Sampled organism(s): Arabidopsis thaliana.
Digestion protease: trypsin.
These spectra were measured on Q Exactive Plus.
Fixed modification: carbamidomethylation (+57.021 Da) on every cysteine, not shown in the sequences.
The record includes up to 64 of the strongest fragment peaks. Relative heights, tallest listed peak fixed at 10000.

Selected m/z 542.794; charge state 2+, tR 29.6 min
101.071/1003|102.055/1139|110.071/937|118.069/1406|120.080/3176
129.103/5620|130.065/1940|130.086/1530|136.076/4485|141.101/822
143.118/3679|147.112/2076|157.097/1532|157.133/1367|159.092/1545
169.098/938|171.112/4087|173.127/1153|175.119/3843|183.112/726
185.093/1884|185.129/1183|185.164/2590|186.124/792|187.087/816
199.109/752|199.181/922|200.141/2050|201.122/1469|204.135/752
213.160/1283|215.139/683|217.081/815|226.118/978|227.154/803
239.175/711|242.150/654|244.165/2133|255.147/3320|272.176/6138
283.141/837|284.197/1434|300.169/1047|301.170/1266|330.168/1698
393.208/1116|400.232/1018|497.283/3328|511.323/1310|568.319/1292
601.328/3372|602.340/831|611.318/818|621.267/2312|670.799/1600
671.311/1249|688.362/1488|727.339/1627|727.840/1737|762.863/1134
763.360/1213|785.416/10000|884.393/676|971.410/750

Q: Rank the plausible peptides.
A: WLPSPETVR
Reliability: probable, 95%

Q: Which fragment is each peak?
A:
m/z 102.06: imm E
m/z 159.09: imm W
m/z 175.12: y1
m/z 272.18: a2
m/z 300.17: b2
m/z 301.17: y5++
m/z 330.17: int ETV
m/z 393.21: y7++
m/z 601.33: y5
m/z 688.36: y6
m/z 785.42: y7

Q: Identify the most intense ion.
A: m/z 785.416 represents y7, namely the last 7 residues (PSPETVR), charge 1+.

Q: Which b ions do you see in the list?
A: b2.